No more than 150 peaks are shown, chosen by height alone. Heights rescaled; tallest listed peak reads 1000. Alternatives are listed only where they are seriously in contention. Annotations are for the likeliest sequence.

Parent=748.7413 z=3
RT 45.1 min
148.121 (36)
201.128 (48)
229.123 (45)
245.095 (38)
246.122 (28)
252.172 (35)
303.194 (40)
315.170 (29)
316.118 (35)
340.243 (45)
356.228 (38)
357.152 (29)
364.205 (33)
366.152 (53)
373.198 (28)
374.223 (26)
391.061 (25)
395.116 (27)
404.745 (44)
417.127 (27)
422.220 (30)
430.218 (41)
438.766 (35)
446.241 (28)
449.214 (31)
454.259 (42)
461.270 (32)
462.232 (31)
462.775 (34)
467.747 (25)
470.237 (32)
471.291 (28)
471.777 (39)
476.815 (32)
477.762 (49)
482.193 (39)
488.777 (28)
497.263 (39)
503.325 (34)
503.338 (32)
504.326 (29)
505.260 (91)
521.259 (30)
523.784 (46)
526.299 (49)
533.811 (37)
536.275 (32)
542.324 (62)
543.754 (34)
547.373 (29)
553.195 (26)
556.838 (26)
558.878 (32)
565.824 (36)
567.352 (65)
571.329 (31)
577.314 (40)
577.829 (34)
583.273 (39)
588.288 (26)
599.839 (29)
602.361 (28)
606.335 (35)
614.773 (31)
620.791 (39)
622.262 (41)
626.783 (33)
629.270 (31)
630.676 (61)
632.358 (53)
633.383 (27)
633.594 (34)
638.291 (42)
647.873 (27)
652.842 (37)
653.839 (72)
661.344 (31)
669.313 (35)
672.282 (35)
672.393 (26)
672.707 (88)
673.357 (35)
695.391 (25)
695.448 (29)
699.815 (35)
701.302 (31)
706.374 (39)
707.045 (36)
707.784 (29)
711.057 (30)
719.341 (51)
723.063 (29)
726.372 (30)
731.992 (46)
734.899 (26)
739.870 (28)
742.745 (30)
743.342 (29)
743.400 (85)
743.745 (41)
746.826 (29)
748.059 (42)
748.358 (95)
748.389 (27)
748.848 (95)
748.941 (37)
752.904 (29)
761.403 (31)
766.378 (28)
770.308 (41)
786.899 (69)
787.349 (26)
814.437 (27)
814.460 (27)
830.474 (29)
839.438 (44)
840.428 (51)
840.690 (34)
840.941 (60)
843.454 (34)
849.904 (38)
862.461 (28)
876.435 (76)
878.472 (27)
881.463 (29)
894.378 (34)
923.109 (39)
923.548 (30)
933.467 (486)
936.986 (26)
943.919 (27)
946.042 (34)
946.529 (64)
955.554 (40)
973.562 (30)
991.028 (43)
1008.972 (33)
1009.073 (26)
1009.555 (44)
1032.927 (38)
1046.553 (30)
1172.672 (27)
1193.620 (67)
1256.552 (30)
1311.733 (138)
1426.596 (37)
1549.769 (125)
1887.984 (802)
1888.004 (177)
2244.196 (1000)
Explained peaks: y4 at 503.325, y4^2 at 252.172, y6 +EE at 761.403, y7 +D at 876.435, y8 +G at 933.467, y9 +L at 1046.553, y9^2 at 523.784, y10 +F at 1193.620, y11^2 +Q at 661.344, y13 +PM at 1549.769, y14^2 +K at 839.438, y16 +PI at 1888.004, y17^3 +K at 672.707, b2 +DL at 229.123, b4 +KP at 454.259, b5 +I at 567.352, b6 +K at 695.448, b8 +PM at 923.548, b9^2 +Q at 526.299, b10^2 +F at 599.839, b11 +L at 1311.733, y6-18 at 743.400, y7-17^2 at 430.218, y11-17^2 at 652.842, y13-18^2 at 766.378, b11-17^2 at 647.873, a2 at 201.128, parent-18^3 at 742.745, int(QFLG) at 446.241, int(PIKPMQ) at 695.391
Proposed peptides:
1) DLKPIKPMQFLGDEETVRK	99%
Modified residues: none | Molecular formula: C100H166N26O30S | Share of listed intensity explained: 25% | Bond coverage: 12 of 18 | Precursor neutral mass: 2243.202 Da

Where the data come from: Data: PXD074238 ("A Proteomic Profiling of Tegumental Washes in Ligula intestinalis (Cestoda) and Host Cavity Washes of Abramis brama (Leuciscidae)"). Protease: trypsin. The mass spectrometer used for acquisition was timsTOF Pro.